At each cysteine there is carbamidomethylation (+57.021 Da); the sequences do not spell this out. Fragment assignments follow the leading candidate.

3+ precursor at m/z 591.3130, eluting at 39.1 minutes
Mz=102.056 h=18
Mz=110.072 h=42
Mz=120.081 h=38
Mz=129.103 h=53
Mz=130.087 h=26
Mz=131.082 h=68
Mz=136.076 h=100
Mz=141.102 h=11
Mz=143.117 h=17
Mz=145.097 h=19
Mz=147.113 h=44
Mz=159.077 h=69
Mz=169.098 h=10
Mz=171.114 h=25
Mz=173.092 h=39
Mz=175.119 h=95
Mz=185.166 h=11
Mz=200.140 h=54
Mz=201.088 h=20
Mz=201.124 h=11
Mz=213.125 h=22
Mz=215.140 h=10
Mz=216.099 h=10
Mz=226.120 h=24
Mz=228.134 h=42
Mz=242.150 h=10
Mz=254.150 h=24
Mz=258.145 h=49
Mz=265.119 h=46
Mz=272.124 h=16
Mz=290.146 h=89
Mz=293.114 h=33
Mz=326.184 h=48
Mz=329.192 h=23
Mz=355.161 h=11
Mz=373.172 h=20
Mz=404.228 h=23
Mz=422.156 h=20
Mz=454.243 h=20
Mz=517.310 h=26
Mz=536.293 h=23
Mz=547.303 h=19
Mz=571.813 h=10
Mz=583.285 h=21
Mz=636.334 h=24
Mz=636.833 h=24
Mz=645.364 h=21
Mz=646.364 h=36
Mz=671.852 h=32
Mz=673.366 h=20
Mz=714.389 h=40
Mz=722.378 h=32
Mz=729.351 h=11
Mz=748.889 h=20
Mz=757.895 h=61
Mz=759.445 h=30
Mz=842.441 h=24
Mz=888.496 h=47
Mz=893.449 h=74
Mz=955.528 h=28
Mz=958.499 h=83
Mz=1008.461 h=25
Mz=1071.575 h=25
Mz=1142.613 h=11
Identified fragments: 102.056 is imm(E), 129.103 is y1-H2O, 130.087 is y1-NH3, 131.082 is a2, 147.113 is y1, 159.077 is b2, 242.150 is int AVA, 258.145 is b3, 272.124 is int AEA, 373.172 is int ATAE, 536.293 is y10^2+, 571.813 is y11^2+, 636.334 is y12^2+, 636.833 is y12^2+ isotope, 671.852 is y13^2+, 673.366 is y6, 722.378 is y14^2+, 748.889 is y15-H2O^2+, 757.895 is y15^2+, 958.499 is y9, 1071.575 is y10, 1142.613 is y11
Likeliest peptide: SAVATAEALGLDRPASDK
Estimated confidence: secure, 99%
Elemental formula: C74H126N22O28
Theoretical neutral mass: 1770.9112 Da
Error: +3.4 ppm
Intensity explained: 36%
Cleavages seen: 10 of 17
Protein: BCL-6 corepressor (BCOR, Q6W2J9)
Position in protein: 158-175
Precursor neutral mass: 1770.917 Da
Order not fixed by the main ion series: S1-A2, G10-D12, R13-D17

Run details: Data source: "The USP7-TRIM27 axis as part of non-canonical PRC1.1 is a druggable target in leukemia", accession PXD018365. Taxon: Homo sapiens. Sample conditions: strain: K562; genotype: expressing GFP-RING1B; treatment: vehicle (DMSO); extract: GFP-Trap pull-down. The proteins had been digested by trypsin. Precursors were fragmented using HCD; instrument: Q Exactive.